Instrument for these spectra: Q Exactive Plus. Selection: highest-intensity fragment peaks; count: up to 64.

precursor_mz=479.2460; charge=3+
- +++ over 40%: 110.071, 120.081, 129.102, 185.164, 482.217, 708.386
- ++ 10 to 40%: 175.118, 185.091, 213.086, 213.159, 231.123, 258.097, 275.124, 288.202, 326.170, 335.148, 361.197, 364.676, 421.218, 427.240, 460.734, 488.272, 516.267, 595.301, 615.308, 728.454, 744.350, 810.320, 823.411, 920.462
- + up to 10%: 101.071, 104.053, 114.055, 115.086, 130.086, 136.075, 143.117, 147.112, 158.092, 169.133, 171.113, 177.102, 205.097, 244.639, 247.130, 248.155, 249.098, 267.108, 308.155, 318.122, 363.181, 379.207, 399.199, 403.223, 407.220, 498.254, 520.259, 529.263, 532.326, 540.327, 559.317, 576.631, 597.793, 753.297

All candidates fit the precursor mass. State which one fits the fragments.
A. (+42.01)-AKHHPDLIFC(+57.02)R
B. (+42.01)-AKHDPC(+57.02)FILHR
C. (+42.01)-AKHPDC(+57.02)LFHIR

A
Looking at matched b and y ions, we get 15 for A, 5 for B and 6 for C.

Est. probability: 99%
Assignments:
mz,ion
110.071,immonium H
114.055,b1
120.081,immonium F
158.092,y1-NH3
175.118,y1
185.091,int PD-CO
213.086,int PD
247.130,int HH-CO
275.124,int HH
318.122,y2-NH3
326.170,int PDL
335.148,y2
361.197,b3-H2O
364.676,b6 2+
379.207,b3
403.223,int KHH
421.218,b7 2+
460.734,y7 2+
482.217,y3
488.272,a4
498.254,b4-H2O
516.267,b4
520.259,y8-H2O 2+
529.263,y8 2+
595.301,y4
597.793,y9 2+
708.386,y5
823.411,y6
920.462,y7